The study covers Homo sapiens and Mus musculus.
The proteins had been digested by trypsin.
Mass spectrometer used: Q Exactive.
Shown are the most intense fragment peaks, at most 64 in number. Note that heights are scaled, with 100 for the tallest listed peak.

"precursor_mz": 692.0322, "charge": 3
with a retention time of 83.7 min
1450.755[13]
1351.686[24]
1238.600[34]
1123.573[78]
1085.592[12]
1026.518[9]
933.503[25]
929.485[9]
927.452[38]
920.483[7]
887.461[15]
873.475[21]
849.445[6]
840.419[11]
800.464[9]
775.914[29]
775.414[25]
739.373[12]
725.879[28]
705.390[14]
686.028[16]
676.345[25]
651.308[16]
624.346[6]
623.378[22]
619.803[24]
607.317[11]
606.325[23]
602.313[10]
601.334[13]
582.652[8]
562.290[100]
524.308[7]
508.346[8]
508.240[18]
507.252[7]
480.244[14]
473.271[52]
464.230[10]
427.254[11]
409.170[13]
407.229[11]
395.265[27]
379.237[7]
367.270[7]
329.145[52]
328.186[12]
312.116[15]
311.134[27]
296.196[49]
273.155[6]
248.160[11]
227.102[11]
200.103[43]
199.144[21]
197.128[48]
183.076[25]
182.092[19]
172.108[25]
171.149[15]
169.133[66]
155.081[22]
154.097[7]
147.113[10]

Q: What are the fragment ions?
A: 147.11 = y1, 248.16 = y2, 473.27 = y4, 602.31 = y5, 739.37 = y6, 840.42 = y7, 927.45 = y8, 464.23 = y8^2, 1026.52 = y9, 1123.57 = y10, 562.29 = y10^2, 1238.60 = y11, 619.80 = y11^2, 1351.69 = y12, 676.35 = y12^2, 1450.76 = y13, 725.88 = y13^2, 775.41 = y14^2, 873.48 = y16^2, 582.65 = y16^3, 200.10 = b2, 329.15 = b3, 929.49 = y17-17^2, 182.09 = b2-18, 183.08 = b2-17, 311.13 = b3-18, 312.12 = b3-17, 409.17 = b4-17, 507.25 = b5-18, 508.24 = b5-17, 606.33 = b6-18, 705.39 = b7-18, 933.50 = b9-18, 172.11 = a2, 686.03 = parent-18^3, 169.13 = internal-PV-28, 171.15 = internal-VV-28, 197.13 = internal-PV, 199.14 = internal-VV, 227.10 = internal-EP, 296.20 = internal-PVV, 328.19 = internal-VLD, 395.27 = internal-PVVV, 427.25 = internal-VVLD, 508.35 = internal-PVVVL, 623.38 = internal-PVVVLD, 651.31 = internal-PVSTHE, 775.91 = y14^2 M+1

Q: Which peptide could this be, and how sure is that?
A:
1) QAEPVVVLDPVSTHEPQTK 99%